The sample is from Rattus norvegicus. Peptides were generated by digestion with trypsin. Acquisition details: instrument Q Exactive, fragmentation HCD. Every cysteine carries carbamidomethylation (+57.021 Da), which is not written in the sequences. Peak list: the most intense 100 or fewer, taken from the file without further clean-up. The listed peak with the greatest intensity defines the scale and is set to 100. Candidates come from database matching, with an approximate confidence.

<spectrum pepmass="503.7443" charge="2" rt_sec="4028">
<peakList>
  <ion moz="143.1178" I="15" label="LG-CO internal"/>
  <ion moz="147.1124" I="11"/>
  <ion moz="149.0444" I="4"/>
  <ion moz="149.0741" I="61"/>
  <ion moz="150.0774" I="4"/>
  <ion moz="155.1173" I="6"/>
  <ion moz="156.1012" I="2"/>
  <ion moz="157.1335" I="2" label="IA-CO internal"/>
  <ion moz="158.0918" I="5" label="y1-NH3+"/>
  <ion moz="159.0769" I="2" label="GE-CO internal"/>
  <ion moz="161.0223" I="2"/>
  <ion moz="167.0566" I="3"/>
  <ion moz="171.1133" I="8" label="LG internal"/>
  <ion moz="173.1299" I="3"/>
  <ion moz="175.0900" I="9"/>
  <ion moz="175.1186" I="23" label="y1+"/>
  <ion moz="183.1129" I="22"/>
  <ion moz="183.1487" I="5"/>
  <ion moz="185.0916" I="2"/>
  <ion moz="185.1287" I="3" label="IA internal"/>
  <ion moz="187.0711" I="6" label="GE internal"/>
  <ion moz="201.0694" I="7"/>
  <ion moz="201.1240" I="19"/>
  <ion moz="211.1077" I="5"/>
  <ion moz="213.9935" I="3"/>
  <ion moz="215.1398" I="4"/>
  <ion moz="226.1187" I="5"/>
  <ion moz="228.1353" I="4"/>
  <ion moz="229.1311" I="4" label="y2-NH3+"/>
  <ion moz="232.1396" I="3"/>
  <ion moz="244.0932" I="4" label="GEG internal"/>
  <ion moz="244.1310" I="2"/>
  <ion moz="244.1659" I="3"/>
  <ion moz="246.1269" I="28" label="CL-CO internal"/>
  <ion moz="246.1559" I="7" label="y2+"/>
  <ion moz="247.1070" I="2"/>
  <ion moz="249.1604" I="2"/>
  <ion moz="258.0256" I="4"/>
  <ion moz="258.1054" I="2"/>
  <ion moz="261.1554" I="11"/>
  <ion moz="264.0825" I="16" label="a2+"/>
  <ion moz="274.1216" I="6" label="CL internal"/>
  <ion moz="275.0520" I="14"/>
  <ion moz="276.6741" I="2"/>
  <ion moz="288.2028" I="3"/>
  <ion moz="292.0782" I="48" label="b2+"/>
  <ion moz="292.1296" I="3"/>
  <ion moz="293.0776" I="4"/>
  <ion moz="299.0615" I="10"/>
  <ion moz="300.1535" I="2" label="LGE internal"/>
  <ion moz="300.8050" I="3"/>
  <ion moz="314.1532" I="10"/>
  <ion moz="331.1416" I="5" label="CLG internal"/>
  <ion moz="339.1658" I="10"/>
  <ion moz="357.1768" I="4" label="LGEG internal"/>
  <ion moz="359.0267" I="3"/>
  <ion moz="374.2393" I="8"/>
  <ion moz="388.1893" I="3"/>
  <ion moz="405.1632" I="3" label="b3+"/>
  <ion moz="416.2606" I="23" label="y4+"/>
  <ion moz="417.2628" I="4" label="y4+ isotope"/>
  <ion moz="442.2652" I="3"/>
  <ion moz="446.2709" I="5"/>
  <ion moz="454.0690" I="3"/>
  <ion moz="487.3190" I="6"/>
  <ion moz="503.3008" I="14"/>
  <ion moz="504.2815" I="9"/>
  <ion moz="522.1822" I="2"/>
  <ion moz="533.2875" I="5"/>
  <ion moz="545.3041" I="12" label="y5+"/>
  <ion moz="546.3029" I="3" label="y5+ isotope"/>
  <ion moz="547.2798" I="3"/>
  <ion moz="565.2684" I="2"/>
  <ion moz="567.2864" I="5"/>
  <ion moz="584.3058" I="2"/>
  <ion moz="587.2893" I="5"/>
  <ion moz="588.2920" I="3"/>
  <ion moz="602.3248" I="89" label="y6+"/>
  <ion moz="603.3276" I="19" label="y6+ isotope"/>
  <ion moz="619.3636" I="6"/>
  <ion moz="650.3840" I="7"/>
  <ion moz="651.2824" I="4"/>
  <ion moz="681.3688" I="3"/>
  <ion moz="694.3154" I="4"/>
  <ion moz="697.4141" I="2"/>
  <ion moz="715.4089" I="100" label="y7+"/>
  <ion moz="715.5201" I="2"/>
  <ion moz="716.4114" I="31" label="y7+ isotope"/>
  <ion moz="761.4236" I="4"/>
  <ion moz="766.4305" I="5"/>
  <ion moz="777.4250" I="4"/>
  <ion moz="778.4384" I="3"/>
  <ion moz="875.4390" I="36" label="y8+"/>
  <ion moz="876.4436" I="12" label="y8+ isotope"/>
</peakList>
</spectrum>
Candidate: MCLGEGIAR, very high
Molecular formula: C40H71N13O13S2 | Theoretical neutral mass: 1005.4736 Da | Error: +0.5 ppm | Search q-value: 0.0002 | Source protein: Cytochrome P450 2B3 (Cyp2b3, P13107) | Location: 435-443 | Taxon: Rattus norvegicus | Stretches of unproven order: G6-I7